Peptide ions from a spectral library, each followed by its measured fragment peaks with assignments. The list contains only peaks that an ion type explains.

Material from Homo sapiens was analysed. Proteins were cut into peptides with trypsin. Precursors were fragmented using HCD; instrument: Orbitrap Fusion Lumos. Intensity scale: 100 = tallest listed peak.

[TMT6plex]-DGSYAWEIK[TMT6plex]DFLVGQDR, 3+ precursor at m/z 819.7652
834.45 <100> (y(7)+)
175.12 <93> (y(1)+)
812.93 <91> (b(10)++ isotope)
812.42 <67> (b(10)++)
230.17 <66> (intact tag)
723.35 <60> (b(5)+)
1038.47 <47> (b(7)+)
885.96 <37> (b(11)++)
1057.55 <36> (y(16)++ isotope)
814.10 <33> (p-NH3+++)
345.20 <33> (b(1)+)
942.50 <32> (b(12)++)
710.91 <29> (y(10)++ isotope)
652.31 <28> (b(4)+)
475.23 <28> (y(4)+)
489.25 <27> (b(3)+)
710.41 <27> (y(10)++)
992.54 <27> (b(13)++ isotope)
949.48 <27> (y(8)+)
909.44 <25> (b(6)+)
159.09 <24> (W immonium)
1057.05 <20> (y(16)++)
992.04 <17> (b(13)++)
1142.09 <16> (b(16)++)
136.07 <16> (Y immonium)
653.87 <14> (y(9)++)
715.42 <13> (internal EIK[TMT6plex]D)
574.29 <12> (y(5)+)
754.91 <12> (b(9)++)
Est. probability: 0.99

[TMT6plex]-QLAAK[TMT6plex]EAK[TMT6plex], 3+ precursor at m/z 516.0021
230.17 <100> (intact tag)
594.89 <65> (y(7)++)
358.23 <48> (b(1)+)
538.35 <38> (y(6)++)
447.32 <27> (y(2)+)
376.28 <23> (y(1)+)
502.83 <22> (y(5)++)
471.32 <21> (b(2)+)
550.35 <21> (b(6)++)
576.37 <19> (y(3)+)
330.24 <16> (a(1)+)
542.36 <16> (b(3)+)
510.33 <12> (p-NH3+++)
613.40 <11> (b(4)+)
585.88 <11> (b(7)++)
485.83 <10> (b(5)++)
467.32 <9> (y(4)++)
559.34 <8> (y(3)-NH3+)
Est. probability: 0.99